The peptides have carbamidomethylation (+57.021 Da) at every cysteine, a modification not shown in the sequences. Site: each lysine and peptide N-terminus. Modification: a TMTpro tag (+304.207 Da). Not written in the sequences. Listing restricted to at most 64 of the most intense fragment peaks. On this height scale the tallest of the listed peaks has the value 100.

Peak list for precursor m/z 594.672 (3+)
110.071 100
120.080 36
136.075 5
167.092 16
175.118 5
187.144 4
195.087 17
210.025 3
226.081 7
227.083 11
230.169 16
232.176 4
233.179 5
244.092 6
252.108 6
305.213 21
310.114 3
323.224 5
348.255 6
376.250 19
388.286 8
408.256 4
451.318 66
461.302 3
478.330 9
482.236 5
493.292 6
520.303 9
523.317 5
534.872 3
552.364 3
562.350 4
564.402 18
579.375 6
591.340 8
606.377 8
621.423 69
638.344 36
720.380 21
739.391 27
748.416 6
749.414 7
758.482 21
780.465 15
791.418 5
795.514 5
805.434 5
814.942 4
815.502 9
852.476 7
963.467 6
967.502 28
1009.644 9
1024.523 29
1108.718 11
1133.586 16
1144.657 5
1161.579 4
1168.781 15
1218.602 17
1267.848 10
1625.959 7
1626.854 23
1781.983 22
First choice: AFDTLDGHGIK, probability 99%
Modifications: only the fixed ones
Cleavages seen: 10 of 10
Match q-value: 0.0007
Observed mass: 1780.994 Da
Peaks accounted for:
  110.07 immonium H
  621.42 y3
  451.32 y1
  638.34 b3
  120.08 immonium F
  1024.52 b7
  967.50 b6
  739.39 b4
  758.48 y4
  305.21 intact tag
  376.25 b1
  564.40 y2
  195.09 internal GH
  1218.60 b9
  1133.59 a8
  167.09 internal GH-CO
  815.50 y5
  852.48 b5
  252.11 internal GHG
  348.26 a1
  523.32 b2
  1144.66 y8
  1161.58 b8
  408.26 y5²⁺
  310.11 internal DGH

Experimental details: The enzyme used for digestion was trypsin. These spectra were measured on Orbitrap Exploris 480. Fragment peaks have been charge-reduced to 1+ wherever their charge could be determined.